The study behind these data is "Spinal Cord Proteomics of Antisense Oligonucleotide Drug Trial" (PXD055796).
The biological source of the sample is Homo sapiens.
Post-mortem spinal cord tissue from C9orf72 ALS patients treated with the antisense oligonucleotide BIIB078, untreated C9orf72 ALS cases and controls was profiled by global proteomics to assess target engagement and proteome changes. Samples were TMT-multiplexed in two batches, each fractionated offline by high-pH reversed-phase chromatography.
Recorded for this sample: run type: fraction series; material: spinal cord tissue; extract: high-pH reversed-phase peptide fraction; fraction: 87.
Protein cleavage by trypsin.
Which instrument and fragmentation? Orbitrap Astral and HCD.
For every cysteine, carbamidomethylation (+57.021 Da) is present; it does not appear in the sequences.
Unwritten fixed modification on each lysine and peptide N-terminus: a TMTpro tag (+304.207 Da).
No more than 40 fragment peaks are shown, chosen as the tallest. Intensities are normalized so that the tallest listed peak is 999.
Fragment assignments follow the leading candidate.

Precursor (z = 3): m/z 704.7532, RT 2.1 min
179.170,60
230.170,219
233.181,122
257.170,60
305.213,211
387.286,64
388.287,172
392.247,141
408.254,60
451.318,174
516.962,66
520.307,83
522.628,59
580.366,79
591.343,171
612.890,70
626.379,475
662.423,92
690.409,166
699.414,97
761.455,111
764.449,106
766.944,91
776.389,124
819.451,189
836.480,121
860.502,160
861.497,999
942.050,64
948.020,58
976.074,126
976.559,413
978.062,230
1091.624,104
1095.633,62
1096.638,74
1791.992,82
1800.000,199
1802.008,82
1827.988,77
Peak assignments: [(451.32, "y1"), (580.37, "y2"), (764.45, "y4"), (861.50, "y5"), (761.46, "y8²⁺"), (392.25, "b1"), (520.31, "b2"), (591.34, "b3"), (690.41, "b4"), (819.45, "b5"), (626.38, "b6²⁺"), (766.94, "b9²⁺"), (305.21, "cleaved tag")]
Best candidate: SQAVEKPPSEK
ID confidence: 99%
Modifications: only the fixed ones | Mass error: -1.4 ppm | Share of listed intensity explained: 49% | Protein's organism: Homo sapiens | Order not fixed by the main ion series: P8-S9